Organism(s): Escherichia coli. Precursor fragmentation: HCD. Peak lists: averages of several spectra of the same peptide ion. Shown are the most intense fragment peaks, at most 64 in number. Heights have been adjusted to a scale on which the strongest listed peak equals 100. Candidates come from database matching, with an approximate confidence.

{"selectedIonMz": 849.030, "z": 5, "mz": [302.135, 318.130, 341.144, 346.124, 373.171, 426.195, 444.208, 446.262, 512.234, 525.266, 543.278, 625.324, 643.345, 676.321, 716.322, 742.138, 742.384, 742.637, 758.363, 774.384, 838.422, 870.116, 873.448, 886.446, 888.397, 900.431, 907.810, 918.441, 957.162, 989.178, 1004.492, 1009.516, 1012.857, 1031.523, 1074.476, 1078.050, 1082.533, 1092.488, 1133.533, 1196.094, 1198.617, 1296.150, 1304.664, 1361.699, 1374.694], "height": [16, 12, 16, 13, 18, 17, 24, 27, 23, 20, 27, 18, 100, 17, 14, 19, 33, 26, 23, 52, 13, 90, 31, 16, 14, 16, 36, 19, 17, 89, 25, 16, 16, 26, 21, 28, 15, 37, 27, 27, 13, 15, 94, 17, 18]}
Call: ATEAAVSEEFGLAPFLPDQIHFVHSQELLSRYPDLDAK
Chance of being right: 90%
Formula: C193H290N48O60
Theoretical neutral mass: 4240.1117 Da
Bonds covered: 15 of 37
Protein match: Aspartate--ammonia ligase (asnA, P00963)
Residues the ladder does not order: A1-E3, S7-E9, F10-G11, P14-F15, P17-D18, Q19-I20, F22-V23, H24-D34, L35-K38
Fragment matches:
- b3, 302.135
- int. PDQ, 341.144
- int. SEE, 346.124
- b4, 373.171
- b5-H2O, 426.195
- b5, 444.208
- y4, 446.262
- int. PDLDA, 512.234
- b6-H2O, 525.266
- b6, 543.278
- y22+++, 870.116
- y15++, 886.446
- b9, 888.397
- y23+++, 907.810
- y25+++, 989.178
- y17++, 1009.516
- y26+++, 1012.857
- b11-H2O, 1074.476
- y18++, 1078.050
- b11, 1092.488
- y20++, 1198.617
- y22-NH3++, 1296.150
- y22++, 1304.664